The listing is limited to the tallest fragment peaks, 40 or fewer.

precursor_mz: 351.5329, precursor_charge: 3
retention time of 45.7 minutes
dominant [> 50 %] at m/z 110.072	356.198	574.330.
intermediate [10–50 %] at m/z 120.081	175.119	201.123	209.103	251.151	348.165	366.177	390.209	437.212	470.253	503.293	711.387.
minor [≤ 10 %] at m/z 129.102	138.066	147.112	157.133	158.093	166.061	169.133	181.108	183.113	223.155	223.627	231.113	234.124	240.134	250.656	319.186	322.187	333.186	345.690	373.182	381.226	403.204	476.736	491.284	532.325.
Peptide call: LDLHALGSAR
Posterior probability: 99%
Mods: none | Chemical formula: C45H77N15O14 | Theoretical neutral mass: 1051.5774 Da | Precursor mass error: -0.5 ppm | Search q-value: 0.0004 | Protein match: Ferritin light chain (FTL, P02792) | Measured neutral mass: 1051.577 Da | Cleavage: one end was not made by the enzyme | Stretches of unproven order: D2-L3, S8-A9
Peak identities: imm. H = 110.07 | y6 = 574.33 | y7 2+ = 356.20 | y5 = 503.29 | y4 = 390.21 | int. DLH = 366.18 | a2 = 201.12 | int. HA = 209.10 | y1 = 175.12 | int. LH = 251.15 | y9 2+ = 470.25 | y7 = 711.39 | int. DLHA = 437.21 | int. LHA = 322.19 | int. HA-CO = 181.11 | y1-NH3 = 158.09 | int. LH-CO = 223.16 | y3 = 333.19 | y4-NH3 = 373.18 | b4 2+ = 240.13

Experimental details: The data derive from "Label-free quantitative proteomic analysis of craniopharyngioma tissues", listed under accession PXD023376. The analysed material came from Homo sapiens. Label-free proteomic comparison of the two craniopharyngioma subtypes, adamantinomatous (ACP) and papillary (PCP), using frozen tumor tissue. Six ACP and six PCP tumors were each analysed by single-run LC-MS/MS to find subtype-associated protein changes. Experimental condition: material: tumor tissue; clinical group: adamantinomatous craniopharyngioma. The proteins underwent trypsin digestion. Note that the data were acquired on Q Exactive Plus with HCD fragmentation.